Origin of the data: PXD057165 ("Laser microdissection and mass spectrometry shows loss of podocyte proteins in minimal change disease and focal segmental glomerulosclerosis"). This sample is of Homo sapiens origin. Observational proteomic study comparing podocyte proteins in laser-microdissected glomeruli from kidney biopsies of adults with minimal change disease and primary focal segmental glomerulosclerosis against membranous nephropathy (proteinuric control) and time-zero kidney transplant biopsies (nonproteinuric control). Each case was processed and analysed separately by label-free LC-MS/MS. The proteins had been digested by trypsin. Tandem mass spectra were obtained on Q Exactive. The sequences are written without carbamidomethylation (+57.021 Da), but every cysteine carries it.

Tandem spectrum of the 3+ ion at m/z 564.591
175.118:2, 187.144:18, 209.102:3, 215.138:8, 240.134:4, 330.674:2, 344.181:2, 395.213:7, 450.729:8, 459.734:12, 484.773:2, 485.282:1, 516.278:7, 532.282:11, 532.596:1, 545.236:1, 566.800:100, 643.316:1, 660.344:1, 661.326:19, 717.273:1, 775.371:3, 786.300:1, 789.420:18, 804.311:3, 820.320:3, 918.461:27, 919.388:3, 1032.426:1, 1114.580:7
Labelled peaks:
mz,ion
532.282,y4+
660.344,y5+ +Q
330.674,y5++
775.371,y6+ +D
545.236,b5+
717.273,b7+ +DG
804.311,b8+ +S
1032.426,b10+ +LD
643.316,y5-NH3+
786.300,b8-H2O+
Plausible peptides: {"RSDGEDGSLDQDNRK": 0.90}
Calculated mass: 1690.7507 Da
Backbone bonds with an ion: 6 of 14
Taxon: Homo sapiens
Neutral mass: 1690.751 Da
Stretches of unproven order: R1-E5, D6-G7, D12-K15